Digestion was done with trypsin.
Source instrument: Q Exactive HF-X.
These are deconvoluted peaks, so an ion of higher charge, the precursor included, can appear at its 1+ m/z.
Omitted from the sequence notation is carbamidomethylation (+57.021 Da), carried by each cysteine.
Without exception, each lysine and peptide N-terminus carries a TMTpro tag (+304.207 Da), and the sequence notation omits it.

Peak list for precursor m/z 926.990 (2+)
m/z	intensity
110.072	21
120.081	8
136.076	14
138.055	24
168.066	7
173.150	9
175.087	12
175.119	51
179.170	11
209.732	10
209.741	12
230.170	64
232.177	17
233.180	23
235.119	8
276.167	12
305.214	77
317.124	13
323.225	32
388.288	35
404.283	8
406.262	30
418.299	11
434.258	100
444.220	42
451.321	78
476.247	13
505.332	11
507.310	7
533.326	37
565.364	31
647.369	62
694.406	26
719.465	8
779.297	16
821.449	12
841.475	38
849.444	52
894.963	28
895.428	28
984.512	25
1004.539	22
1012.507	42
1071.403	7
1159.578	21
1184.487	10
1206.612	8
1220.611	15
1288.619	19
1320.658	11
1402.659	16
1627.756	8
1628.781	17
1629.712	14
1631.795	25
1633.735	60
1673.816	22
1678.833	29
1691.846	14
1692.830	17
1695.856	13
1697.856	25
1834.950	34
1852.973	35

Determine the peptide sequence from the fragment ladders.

The uncharged mass of the precursor at m/z 926.990 (2+) is 1851.965 Da.

y ladder as read from the C-terminus, with water plus a proton (19.018) as the base:
y1 451.321: +432.303 = K(+304.21)
y2 565.364: +114.043 = N
y3 694.406: +129.042 = E
y4 841.475: +147.069 = F
y5 1004.539: +163.064 = Y
y? 1206.612: +202.073 = a gap, perhaps A + M, or D + S
y? 1320.658: +114.046 = N
Beyond the last y ion, up to the whole peptide (MH+): 532.31 = a gap, perhaps D + L/I, or E + V, or M + P, after taking off the terminal +304.21

Series: b; read from: N-terminus; start: a proton (1.007):
b1 434.258: +433.251 = E with the terminal +304.21
b2 533.326: +99.068 = V
b3 647.369: +114.043 = N
b? 849.444: +202.075 = a gap, perhaps A + M, or D + S
b? 1012.507: +163.063 = Y
b? 1159.578: +147.071 = F
b? 1288.619: +129.041 = E
b? 1402.659: +114.040 = N
Remainder from the last b ion to MH+ minus water: 432.30 = K(+304.21)

So far the sequence reads EVN[gap 202.075]YFENK, with masses in place of the unread parts.

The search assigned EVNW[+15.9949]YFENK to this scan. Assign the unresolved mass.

W[+15.9949] accounts for the 202.075 gap (calc. 202.074).
The peptide's calculated mass is 1851.965 Da.

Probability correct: 90%
Annotation: 434.258 -> b1+ | 451.321 -> y1+ | 305.214 -> intact tag | 647.369 -> b3+ | 849.444 -> b4+ | 1012.507 -> b5+ | 841.475 -> y4+ | 533.326 -> b2+ | 1852.973 -> p+ | 565.364 -> y2+ | 406.262 -> a1+ | 694.406 -> y3+ | 984.512 -> a5+ | 1004.539 -> y5+ | 1159.578 -> b6+ | 1288.619 -> b7+ | 1402.659 -> b8+ | 136.076 -> imm. Y | 821.449 -> a4+ | 1320.658 -> y7+ | 505.332 -> a2+ | 120.081 -> imm. F | 1206.612 -> y6+